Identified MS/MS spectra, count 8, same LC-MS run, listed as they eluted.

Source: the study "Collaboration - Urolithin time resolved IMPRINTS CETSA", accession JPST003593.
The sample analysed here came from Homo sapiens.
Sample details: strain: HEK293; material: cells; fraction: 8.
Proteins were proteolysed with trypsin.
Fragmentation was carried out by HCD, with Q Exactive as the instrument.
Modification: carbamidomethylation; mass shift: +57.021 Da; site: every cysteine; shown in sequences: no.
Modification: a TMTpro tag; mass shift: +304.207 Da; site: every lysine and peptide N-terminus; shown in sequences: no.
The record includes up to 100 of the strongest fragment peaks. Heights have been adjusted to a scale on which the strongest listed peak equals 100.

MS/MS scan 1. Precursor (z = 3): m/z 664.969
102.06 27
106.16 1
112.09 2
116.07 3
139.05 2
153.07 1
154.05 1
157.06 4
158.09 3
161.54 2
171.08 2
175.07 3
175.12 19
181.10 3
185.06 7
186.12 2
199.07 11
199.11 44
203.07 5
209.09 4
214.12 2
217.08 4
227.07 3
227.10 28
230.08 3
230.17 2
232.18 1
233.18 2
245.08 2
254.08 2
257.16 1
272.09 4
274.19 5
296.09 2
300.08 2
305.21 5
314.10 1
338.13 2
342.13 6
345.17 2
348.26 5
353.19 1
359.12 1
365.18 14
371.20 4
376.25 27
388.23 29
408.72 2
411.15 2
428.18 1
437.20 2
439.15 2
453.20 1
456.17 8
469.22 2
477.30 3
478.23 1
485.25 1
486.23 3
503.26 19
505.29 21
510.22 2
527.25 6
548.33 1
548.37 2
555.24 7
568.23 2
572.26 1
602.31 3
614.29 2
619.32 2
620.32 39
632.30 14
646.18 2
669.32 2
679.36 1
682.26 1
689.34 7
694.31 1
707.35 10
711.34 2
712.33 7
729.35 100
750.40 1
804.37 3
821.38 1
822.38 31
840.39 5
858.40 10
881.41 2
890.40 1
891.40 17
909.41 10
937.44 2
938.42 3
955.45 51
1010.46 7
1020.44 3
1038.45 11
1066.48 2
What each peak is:
175.12: y1
274.19: y2
388.23: y3
503.26: y4
632.30: y5
729.35: y6
365.18: y6^2
858.40: y7
955.45: y8
478.23: y8^2
376.25: b1
505.29: b2
620.32: b3
707.35: b4
822.38: b5
909.41: b6
1038.45: b7
158.09: y1-NH3
257.16: y2-NH3
371.20: y3-NH3
485.25: y4-H2O
486.23: y4-NH3
614.29: y5-H2O
711.34: y6-H2O
712.33: y6-NH3
840.39: y7-H2O
937.44: y8-H2O
938.42: y8-NH3
469.22: y8-H2O^2
1066.48: y9-H2O
602.31: b3-H2O
689.34: b4-H2O
804.37: b5-H2O
891.40: b6-H2O
1020.44: b7-H2O
348.26: a1
477.30: a2
679.36: a4
881.41: a6
1010.46: a7
175.07: internal DS-CO
185.06: internal DS-H2O
186.12: internal NV-CO
199.07: internal SE-H2O
199.11: internal EP-CO
203.07: internal DS
209.09: internal EP-H2O
214.12: internal NV
217.08: internal SE
227.07: internal ED-H2O
227.10: internal EP
230.08: internal DN
245.08: internal ED
342.13: internal PED
359.12: internal EDN
453.20: internal EPEP
456.17: internal PEDN
555.24: internal PEDNV
568.23: internal PEPED
102.06: immonium E
112.09: immonium R-NH3
305.21: tag ion
Ranked matches:
- AEDSDSEPEPEDNVR, 99%
Mods: only the fixed ones | From protein: 5'-3' exoribonuclease 2 (XRN2, Q9H0D6) | Protein's organism: Homo sapiens | Stretches of unproven order: none

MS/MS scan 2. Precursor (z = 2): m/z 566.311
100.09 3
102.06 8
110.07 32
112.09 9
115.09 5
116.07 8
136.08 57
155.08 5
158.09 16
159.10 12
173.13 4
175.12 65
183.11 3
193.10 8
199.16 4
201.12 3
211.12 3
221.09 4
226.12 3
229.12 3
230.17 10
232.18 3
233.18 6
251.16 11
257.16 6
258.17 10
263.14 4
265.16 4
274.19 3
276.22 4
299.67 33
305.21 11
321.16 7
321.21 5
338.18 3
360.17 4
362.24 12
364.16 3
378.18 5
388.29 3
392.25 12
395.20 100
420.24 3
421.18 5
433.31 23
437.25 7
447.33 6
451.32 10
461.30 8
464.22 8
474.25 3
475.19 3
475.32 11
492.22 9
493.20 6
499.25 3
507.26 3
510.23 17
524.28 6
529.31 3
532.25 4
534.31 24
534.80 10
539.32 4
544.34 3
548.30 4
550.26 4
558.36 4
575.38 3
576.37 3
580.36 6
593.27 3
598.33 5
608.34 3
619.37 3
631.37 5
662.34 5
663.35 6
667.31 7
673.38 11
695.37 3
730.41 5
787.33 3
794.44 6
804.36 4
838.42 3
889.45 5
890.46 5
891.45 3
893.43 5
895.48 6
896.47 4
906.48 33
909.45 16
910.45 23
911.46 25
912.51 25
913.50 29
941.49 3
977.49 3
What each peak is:
175.12: y1
274.19: y2
437.25: y3
524.28: y4
362.24: b1
461.30: b2
608.34: b3
695.37: b4
158.09: y1-NH3
257.16: y2-NH3
507.26: y4-NH3
544.34: b3-CH4SO
631.37: b4-CH4SO
794.44: b5-CH4SO
433.31: a2
534.31: p-CH4SO^2
112.09: immonium R-NH3
136.08: immonium Y
305.21: tag ion
Ranked matches:
- GVM[+15.9949]SYVR, 99%
Mods: oxidation on M3 | From protein: Interferon regulatory factor 3 (IRF3, Q14653) | Protein's organism: Homo sapiens | Stretches of unproven order: none

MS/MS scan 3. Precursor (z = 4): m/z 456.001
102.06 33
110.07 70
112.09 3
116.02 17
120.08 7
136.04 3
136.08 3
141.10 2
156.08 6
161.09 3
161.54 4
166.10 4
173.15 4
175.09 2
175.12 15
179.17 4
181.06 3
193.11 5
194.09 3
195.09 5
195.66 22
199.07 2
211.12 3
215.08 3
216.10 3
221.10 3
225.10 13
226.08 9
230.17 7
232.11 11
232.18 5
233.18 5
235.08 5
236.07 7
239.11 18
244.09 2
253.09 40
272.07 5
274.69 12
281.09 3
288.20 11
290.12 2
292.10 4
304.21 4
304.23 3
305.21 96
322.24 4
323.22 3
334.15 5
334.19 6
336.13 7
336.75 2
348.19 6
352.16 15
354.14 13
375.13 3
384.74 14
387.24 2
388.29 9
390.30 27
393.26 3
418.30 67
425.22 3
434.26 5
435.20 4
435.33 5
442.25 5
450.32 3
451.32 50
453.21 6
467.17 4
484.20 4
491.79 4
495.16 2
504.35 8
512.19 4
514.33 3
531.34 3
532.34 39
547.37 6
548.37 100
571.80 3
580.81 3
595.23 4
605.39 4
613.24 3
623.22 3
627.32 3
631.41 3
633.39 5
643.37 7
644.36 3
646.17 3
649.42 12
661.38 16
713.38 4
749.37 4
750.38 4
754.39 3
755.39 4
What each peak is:
451.32: y1
548.37: y2
274.69: y2^2
649.42: y3
580.81: y7^2
418.30: b1
532.34: b2
661.38: b3
631.41: y3-H2O
384.74: y4-H2O^2
442.25: y5-H2O^2
491.79: y6-H2O^2
571.80: y7-H2O^2
514.33: b2-H2O
643.37: b3-H2O
644.36: b3-NH3
390.30: a1
504.35: a2
633.39: a3
211.12: internal HT-CO
216.10: internal NE-CO
221.10: internal HT-H2O
225.10: internal DH-CO
226.08: internal NE-H2O
239.11: internal HT
244.09: internal NE
253.09: internal DH
336.13: internal DHT-H2O
352.16: internal VDH
354.14: internal DHT
375.13: internal CVD
453.21: internal VDHT
512.19: internal CVDH
102.06: immonium E
110.07: immonium H
305.21: tag ion
Ranked matches:
- LNECVDHTPK, 99%
Mods: only the fixed ones | From protein: Glutathione S-transferase omega-1 (GSTO1, P78417) | Protein's organism: Homo sapiens | Stretches of unproven order: C4-H7

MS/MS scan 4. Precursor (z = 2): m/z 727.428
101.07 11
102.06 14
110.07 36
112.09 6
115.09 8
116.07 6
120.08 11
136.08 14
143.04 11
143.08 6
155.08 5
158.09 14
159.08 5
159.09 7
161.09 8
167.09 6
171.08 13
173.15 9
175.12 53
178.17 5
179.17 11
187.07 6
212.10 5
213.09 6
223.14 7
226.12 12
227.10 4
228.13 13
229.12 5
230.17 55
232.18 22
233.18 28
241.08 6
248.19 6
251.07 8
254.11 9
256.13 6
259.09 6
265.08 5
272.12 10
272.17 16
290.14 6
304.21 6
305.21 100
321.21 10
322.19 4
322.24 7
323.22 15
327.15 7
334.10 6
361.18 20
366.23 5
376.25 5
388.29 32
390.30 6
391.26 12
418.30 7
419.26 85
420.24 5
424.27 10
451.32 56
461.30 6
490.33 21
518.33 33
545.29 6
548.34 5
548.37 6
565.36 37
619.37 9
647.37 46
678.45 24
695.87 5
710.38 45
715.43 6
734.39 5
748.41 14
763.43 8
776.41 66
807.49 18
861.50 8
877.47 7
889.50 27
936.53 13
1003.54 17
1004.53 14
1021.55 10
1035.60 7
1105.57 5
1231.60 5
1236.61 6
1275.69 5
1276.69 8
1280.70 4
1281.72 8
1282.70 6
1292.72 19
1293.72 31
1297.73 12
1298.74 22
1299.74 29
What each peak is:
451.32: y1
565.36: y2
678.45: y3
807.49: y4
936.53: y5
1035.60: y6
419.26: b1
518.33: b2
647.37: b3
776.41: b4
889.50: b5
1003.54: b6
548.34: y2-NH3
391.26: a1
490.33: a2
619.37: a3
748.41: a4
861.50: a5
102.06: immonium E
305.21: tag ion
Ranked matches:
- NVEELNK, 99%
Mods: only the fixed ones | From protein: CAP-Gly domain-containing linker protein 1 (CLIP1, P30622) | Protein's organism: Homo sapiens | Stretches of unproven order: none

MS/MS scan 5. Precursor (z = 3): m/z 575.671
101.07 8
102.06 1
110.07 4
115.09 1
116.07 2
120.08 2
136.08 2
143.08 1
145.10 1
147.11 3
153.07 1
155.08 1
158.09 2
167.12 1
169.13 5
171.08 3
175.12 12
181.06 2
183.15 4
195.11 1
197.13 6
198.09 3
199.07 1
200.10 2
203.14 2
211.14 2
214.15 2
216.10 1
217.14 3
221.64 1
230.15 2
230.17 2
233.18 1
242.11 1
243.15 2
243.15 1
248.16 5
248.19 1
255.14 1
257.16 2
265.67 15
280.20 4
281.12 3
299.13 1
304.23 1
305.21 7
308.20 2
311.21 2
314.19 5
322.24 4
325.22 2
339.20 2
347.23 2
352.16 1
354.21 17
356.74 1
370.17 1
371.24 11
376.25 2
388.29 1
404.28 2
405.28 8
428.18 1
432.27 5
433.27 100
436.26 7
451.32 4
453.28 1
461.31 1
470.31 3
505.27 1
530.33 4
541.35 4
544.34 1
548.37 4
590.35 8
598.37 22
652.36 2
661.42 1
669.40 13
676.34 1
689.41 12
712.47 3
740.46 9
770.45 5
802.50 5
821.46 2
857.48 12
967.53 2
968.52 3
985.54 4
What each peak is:
175.12: y1
371.24: y3
470.31: y4
541.35: y5
598.37: y6
669.40: y7
770.45: y8
857.48: y9
985.54: y10
433.27: b1
530.33: b2
740.46: b4
158.09: y1-NH3
257.16: y2-NH3
354.21: y3-NH3
453.28: y4-NH3
967.53: y10-H2O
968.52: y10-NH3
405.28: a1
712.47: a4
167.12: internal PP-CO
169.13: internal VP-CO
183.15: internal PI-CO
195.11: internal PP
197.13: internal VP
198.09: internal QS-H2O
200.10: internal AGA
211.14: internal PI
216.10: internal QS
308.20: internal PPI
339.20: internal PIQ
436.26: internal PPIQ
101.07: immonium Q
305.21: tag ion
Ranked matches:
- QPPIQSTAGAVPVR, 99%
Mods: only the fixed ones | From protein: Microfibrillar-associated protein 1 (MFAP1, P55081) | Protein's organism: Homo sapiens | Stretches of unproven order: P3-I4, P12-V13

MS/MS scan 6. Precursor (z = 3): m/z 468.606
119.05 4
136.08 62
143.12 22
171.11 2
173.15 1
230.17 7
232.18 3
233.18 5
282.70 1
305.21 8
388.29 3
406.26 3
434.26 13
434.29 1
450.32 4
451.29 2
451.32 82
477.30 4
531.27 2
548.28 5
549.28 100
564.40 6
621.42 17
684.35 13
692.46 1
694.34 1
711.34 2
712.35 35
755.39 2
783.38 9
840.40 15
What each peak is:
451.32: y1
564.40: y2
282.70: y2^2
621.42: y3
692.46: y4
434.26: b1
549.28: b2
712.35: b3
783.38: b4
840.40: b5
434.29: y1-NH3
531.27: b2-H2O
694.34: b3-H2O
406.26: a1
684.35: a3
755.39: a4
143.12: internal GL-CO
171.11: internal GL
136.08: immonium Y
305.21: tag ion
Ranked matches:
- EDYAGLK, 99%
Mods: only the fixed ones | From protein: Glutathione S-transferase omega-1 (GSTO1, P78417) | Protein's organism: Homo sapiens | Stretches of unproven order: none

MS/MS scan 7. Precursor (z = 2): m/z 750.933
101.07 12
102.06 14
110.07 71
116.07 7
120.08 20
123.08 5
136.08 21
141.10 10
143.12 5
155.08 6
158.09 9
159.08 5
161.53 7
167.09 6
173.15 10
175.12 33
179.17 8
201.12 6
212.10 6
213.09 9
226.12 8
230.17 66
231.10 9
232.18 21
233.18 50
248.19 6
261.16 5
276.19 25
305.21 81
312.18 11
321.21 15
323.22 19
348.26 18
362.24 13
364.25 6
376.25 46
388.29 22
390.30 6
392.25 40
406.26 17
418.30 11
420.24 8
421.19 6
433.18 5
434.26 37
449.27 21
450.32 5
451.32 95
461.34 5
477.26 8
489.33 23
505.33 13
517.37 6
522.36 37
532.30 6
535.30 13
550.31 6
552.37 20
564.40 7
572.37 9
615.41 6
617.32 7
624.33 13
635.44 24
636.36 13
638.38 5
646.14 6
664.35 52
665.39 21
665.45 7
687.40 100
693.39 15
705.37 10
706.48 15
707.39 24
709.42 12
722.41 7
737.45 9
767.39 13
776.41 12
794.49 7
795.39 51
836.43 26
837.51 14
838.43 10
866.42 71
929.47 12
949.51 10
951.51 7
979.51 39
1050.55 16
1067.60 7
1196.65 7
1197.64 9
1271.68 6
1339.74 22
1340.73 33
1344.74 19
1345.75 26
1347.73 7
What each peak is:
451.32: y1
522.36: y2
635.44: y3
706.48: y4
837.51: y5
1067.60: y7
434.26: b1
535.30: b2
664.35: b3
795.39: b4
866.42: b5
979.51: b6
1050.55: b7
505.33: y2-NH3
406.26: a1
636.36: a3
767.39: a4
838.43: a5
951.51: a6
433.18: internal TEMA
102.06: immonium E
305.21: tag ion
Ranked matches:
- ETEMALAK, 99%
Mods: only the fixed ones | From protein: Microtubule-associated protein 4 (MAP4, P27816) | Protein's organism: Homo sapiens | Stretches of unproven order: none

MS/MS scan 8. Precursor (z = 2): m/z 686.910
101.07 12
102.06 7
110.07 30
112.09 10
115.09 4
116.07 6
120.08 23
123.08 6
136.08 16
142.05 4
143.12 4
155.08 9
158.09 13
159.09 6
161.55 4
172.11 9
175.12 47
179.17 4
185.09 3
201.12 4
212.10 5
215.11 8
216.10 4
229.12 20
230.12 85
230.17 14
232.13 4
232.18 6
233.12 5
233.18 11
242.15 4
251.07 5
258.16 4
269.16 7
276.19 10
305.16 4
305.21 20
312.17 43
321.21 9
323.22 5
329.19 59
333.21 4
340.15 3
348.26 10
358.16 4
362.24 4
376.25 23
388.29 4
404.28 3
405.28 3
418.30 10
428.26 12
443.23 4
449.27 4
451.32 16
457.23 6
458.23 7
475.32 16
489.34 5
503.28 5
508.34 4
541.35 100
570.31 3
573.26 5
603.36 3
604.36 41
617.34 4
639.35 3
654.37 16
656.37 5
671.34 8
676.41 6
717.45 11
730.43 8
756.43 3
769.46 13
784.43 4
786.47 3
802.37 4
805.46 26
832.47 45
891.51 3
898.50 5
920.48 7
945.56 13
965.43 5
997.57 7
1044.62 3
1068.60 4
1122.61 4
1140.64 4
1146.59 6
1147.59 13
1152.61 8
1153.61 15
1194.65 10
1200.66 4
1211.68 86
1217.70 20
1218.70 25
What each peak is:
175.12: y1
329.19: y3
428.26: y4
541.35: y5
656.37: y6
769.46: y7
898.50: y8
997.57: y9
376.25: b1
475.32: b2
604.36: b3
717.45: b4
832.47: b5
945.56: b6
1044.62: b7
158.09: y1-NH3
215.11: y2-NH3
312.17: y3-NH3
639.35: y6-NH3
348.26: a1
340.15: internal ELD-H2O
358.16: internal ELD
457.23: internal VELD
102.06: immonium E
112.09: immonium R-NH3
305.21: tag ion
Ranked matches:
- AVELDLVPGR, 99%
Mods: only the fixed ones | From protein: Transcription initiation factor IIB (GTF2B, Q00403) | Protein's organism: Homo sapiens | Stretches of unproven order: P8-G9